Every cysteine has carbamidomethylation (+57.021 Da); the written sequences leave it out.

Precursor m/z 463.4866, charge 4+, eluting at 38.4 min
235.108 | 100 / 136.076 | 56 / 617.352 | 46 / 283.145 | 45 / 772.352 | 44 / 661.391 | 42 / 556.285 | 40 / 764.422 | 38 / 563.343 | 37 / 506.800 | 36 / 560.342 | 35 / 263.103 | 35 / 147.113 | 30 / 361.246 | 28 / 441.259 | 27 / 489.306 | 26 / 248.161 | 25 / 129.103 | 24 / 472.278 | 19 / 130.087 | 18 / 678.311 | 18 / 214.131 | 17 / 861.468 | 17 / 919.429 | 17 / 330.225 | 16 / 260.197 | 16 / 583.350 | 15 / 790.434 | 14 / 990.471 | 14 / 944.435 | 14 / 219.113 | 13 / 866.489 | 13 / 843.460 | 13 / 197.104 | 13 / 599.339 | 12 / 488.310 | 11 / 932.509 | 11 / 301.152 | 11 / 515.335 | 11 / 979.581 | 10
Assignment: GRVQDTDFAAETAQLTK
Estimated probability: 99%
Other contenders: none close
Chemical formula: C78H127N23O29; Mass error: +0.2 ppm; Bond coverage: 12 of 16; Source protein: Flagellin (fliC, Q884Y7); Residues: 239-255; Precursor neutral mass: 1849.917 Da; Cleavage: one end was not made by the enzyme
Assignments: 129.103 -> y1-H2O; 130.087 -> y1-NH3; 147.113 -> y1; 197.104 -> b2-NH3; 214.131 -> b2; 219.113 -> int. FA; 235.108 -> int. DF-CO; 248.161 -> y2; 263.103 -> int. DF; 301.152 -> int. TAQ; 361.246 -> y3; 441.259 -> b4; 472.278 -> y4-NH3; 489.306 -> y4; 556.285 -> b5; 560.342 -> y5; 661.391 -> y6; 790.434 -> y7; 843.460 -> y8-H2O; 861.468 -> y8; 919.429 -> b8; 932.509 -> y9; 990.471 -> b9

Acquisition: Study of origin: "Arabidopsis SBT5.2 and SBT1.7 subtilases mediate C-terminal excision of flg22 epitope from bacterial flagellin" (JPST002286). The sample: organism: Arabidopsis thaliana; strain: Columbia; material: submerged culture medium; genotype: wild type; medium: B5 liquid medium with 1% sucrose; extract: Lys-C/trypsin digest. Protease for the digest: trypsin. Note that the data were acquired on Q Exactive with HCD fragmentation.